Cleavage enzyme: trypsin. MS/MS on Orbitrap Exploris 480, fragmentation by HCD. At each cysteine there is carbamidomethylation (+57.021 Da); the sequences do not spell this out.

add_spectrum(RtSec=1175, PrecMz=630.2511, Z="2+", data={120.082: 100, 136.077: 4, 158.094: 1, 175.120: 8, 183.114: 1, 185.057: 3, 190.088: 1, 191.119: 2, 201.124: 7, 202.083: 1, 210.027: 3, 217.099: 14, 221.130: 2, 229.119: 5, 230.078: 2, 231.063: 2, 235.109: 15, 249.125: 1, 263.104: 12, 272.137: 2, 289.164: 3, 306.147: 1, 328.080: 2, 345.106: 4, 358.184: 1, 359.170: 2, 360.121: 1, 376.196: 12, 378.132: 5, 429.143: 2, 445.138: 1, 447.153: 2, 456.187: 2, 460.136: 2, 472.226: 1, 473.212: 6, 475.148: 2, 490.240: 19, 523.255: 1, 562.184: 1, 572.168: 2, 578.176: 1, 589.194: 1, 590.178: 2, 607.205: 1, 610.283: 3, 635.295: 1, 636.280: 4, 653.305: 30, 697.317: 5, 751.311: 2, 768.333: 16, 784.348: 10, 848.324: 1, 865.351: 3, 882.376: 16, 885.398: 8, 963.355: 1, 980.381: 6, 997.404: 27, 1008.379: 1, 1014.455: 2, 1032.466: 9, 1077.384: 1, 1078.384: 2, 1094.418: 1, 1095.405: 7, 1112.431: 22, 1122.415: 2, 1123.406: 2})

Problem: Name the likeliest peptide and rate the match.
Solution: FDDNDYNSNR (99%)

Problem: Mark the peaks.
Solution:
- Imm-F, 120.082
- Imm-Y, 136.077
- y1-NH3, 158.094
- y1, 175.120
- int NS, 202.083
- int DN, 230.078
- int DD, 231.063
- a2, 235.109
- b2, 263.104
- y2-NH3, 272.137
- y2, 289.164
- int DDN, 345.106
- y3-H2O, 358.184
- y3-NH3, 359.170
- b3-H2O, 360.121
- y3, 376.196
- b3, 378.132
- int DDND, 460.136
- y4-H2O, 472.226
- y4-NH3, 473.212
- b4-NH3, 475.148
- y4, 490.240
- b5-H2O, 589.194
- b5-NH3, 590.178
- b5, 607.205
- y5-H2O, 635.295
- y5-NH3, 636.280
- y5, 653.305
- y6-NH3, 751.311
- y6, 768.333
- y7-NH3, 865.351
- y7, 882.376
- y8-NH3, 980.381
- y8, 997.404
- y9-H2O, 1094.418
- y9-NH3, 1095.405
- y9, 1112.431

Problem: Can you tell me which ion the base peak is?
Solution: That peak, m/z 120.082, is Imm-F: the immonium ion of phenylalanine.

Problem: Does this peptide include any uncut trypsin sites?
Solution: No, none.

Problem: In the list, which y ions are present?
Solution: y1, y2, y3, y4, y5, y6, y7, y8 and y9.